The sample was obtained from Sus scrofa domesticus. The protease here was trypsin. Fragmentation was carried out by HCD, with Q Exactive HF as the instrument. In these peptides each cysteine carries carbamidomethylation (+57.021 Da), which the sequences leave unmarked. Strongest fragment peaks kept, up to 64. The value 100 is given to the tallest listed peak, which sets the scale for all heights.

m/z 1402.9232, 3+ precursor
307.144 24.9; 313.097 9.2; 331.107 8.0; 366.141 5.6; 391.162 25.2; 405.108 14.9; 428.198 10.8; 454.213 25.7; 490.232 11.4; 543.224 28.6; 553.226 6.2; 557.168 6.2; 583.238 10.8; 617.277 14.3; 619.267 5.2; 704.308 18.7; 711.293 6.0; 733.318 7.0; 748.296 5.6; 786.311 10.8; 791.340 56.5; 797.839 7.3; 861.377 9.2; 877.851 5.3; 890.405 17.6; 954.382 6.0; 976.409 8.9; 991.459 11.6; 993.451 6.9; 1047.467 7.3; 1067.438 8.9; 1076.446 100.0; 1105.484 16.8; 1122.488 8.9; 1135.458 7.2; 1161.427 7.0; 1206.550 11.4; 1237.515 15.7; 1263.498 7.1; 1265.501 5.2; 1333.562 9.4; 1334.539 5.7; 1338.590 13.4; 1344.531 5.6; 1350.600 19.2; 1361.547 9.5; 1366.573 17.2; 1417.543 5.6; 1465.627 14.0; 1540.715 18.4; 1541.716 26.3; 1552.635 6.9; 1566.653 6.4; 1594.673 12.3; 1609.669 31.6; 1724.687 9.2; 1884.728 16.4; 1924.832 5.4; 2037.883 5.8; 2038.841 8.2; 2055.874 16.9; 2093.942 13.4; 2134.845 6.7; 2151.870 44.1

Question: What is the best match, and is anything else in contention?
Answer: FNEVSQKCEDIDECSTIPGICDGGECTNTVSSYFCK
Reliability: 0.99
Next best: n/a

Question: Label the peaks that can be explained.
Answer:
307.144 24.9 y2; 313.097 9.2 unknown; 331.107 8.0 unknown; 366.141 5.6 unknown; 391.162 25.2 b3; 405.108 14.9 CED internal; 428.198 10.8 PGIC internal; 454.213 25.7 y3; 490.232 11.4 b4; 543.224 28.6 PGICD internal; 553.226 6.2 unknown; 557.168 6.2 unknown; 583.238 10.8 unknown; 617.277 14.3 y4; 619.267 5.2 b10^2; 704.308 18.7 y5; 711.293 6.0 unknown; 733.318 7.0 b12^2; 748.296 5.6 unknown; 786.311 10.8 unknown; 791.340 56.5 y6; 797.839 7.3 b13^2; 861.377 9.2 unknown; 877.851 5.3 b14^2; 890.405 17.6 y7; 954.382 6.0 unknown; 976.409 8.9 b8-NH3; 991.459 11.6 y8; 993.451 6.9 b8; 1047.467 7.3 unknown; 1067.438 8.9 y19-H2O^2; 1076.446 100.0 y19^2; 1105.484 16.8 y9; 1122.488 8.9 b9; 1135.458 7.2 unknown; 1161.427 7.0 unknown; 1206.550 11.4 y10; 1237.515 15.7 b10; 1263.498 7.1 unknown; 1265.501 5.2 unknown; 1333.562 9.4 b11-NH3; 1334.539 5.7 unknown; 1338.590 13.4 unknown; 1344.531 5.6 unknown; 1350.600 19.2 b11; 1361.547 9.5 unknown; 1366.573 17.2 y11; 1417.543 5.6 unknown; 1465.627 14.0 b12; 1540.715 18.4 unknown; 1541.716 26.3 unknown; 1552.635 6.9 y13; 1566.653 6.4 unknown; 1594.673 12.3 b13; 1609.669 31.6 y14; 1724.687 9.2 y15; 1884.728 16.4 y16; 1924.832 5.4 unknown; 2037.883 5.8 b17-H2O; 2038.841 8.2 b17-NH3; 2055.874 16.9 b17; 2093.942 13.4 unknown; 2134.845 6.7 y19-NH3; 2151.870 44.1 y19

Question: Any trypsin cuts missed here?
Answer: 1 missed: after K7.